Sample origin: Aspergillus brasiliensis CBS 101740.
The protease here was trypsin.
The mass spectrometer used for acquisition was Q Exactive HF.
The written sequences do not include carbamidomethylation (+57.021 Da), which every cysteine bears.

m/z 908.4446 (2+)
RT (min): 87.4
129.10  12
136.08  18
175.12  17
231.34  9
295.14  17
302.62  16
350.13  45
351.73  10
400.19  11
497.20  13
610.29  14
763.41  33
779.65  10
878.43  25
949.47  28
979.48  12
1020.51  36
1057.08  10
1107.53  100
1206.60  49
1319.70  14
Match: SDFFLVSAADAFVEAAR (90%)
Elemental formula: C83H122N20O26
Calculated monoisotopic mass: 1814.8839 Da
Matched intensity: 78%
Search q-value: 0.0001
Source protein: Eukaryotic translation initiation factor 3 subunit E (INT6, A0A1L9UX28)
Location: 349-365
Taxon: Aspergillus brasiliensis
Precursor neutral mass: 1814.875 Da
Order not shown by the fragments: S1-F3, A11-A16
Explained peaks: 1107.53 (y11), 1206.60 (y12), 350.13 (b3), 1020.51 (y10), 763.41 (y7), 949.47 (y9), 878.43 (y8), 175.12 (y1), 295.14 (internal-FF), 1319.70 (y13), 610.29 (b5), 497.20 (b4)